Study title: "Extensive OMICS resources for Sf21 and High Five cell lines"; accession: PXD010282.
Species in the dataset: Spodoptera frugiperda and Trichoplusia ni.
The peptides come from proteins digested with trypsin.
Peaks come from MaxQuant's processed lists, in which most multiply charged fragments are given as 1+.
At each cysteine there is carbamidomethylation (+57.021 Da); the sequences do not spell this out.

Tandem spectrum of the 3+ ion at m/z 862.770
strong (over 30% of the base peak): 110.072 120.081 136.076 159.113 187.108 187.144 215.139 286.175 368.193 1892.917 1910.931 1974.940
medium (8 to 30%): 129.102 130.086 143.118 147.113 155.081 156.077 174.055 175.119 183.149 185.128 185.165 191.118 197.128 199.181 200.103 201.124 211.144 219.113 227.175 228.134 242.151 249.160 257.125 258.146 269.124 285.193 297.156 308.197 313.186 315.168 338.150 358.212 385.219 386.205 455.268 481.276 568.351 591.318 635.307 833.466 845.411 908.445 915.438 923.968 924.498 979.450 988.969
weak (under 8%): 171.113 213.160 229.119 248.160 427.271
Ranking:
1) SVAGALIPPLFISNM[+15.9949]SPDDM[+15.9949]LHTK | fairly confident
Theoretical neutral mass: 2585.2869 Da
Annotation:
110.072 → immonium H
120.081 → immonium F
129.102 → y1-H2O
130.086 → y1-NH3
147.113 → y1
159.113 → a2
187.108 → b2
200.103 → int. AGA
228.134 → int. VAG
242.151 → int. GAL
248.160 → y2
258.146 → b3
297.156 → b4-H2O
308.197 → int. IPP
313.186 → int. AGAL
315.168 → b4
358.212 → a5
368.193 → b5-H2O
385.219 → y3
386.205 → b5
455.268 → int. PPLF
481.276 → b6-H2O
568.351 → int. PPLFI
908.445 → y8-CH4SO
979.450 → y17-NH3²⁺
1910.931 → y17-CH4SO
1974.940 → y17